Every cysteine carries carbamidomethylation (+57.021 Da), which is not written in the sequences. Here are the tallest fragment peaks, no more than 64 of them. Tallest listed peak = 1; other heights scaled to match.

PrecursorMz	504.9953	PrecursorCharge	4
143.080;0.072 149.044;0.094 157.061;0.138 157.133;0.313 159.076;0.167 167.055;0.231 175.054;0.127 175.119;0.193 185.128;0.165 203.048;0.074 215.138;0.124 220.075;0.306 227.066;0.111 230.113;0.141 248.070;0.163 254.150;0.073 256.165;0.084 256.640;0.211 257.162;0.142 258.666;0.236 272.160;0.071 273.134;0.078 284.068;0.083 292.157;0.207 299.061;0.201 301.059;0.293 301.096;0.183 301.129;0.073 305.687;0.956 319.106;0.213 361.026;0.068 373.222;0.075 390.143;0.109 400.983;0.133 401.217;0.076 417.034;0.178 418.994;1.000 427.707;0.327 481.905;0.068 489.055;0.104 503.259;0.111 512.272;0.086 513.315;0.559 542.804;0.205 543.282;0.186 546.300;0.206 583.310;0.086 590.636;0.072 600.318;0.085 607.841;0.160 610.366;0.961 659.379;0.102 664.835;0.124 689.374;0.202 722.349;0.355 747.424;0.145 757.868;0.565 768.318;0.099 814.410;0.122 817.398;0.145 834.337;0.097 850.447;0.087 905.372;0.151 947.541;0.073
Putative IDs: {"CSAALADEDHSLHPPLQR": "99%"}
PTMs: only the fixed ones; Intensity explained: 53%; Protein: WD repeat and FYVE domain-containing protein 3 (WDFY3, Q8IZQ1); Organism: Homo sapiens; Order taken from the database: C1-S2, S11-L12, P15-Q17
Peak annotations: 175.119 = y(1), 513.315 = y(4), 257.162 = y(4) 2+, 610.366 = y(5), 305.687 = y(5) 2+, 747.424 = y(6), 947.541 = y(8), 542.804 = y(9) 2+, 600.318 = y(10) 2+, 664.835 = y(11) 2+, 722.349 = y(12) 2+, 481.905 = y(12) 3+, 757.868 = y(13) 2+, 814.410 = y(14) 2+, 543.282 = y(14) 3+, 590.636 = y(16) 3+, 248.070 = b(2), 319.106 = b(3), 390.143 = b(4), 301.096 = b(3)-H2O, 220.075 = a(2), 143.080 = internal AA, 157.133 = internal AL-CO, 159.076 = internal SA, 185.128 = internal AL, 230.113 = internal SAA, 256.165 = internal AAL

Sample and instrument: The sample is from Homo sapiens. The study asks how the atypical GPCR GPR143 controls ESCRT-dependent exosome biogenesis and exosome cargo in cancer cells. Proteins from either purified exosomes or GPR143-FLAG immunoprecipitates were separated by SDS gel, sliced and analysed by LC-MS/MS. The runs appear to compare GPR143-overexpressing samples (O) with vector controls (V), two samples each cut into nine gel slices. Acquisition instrument: Q Exactive.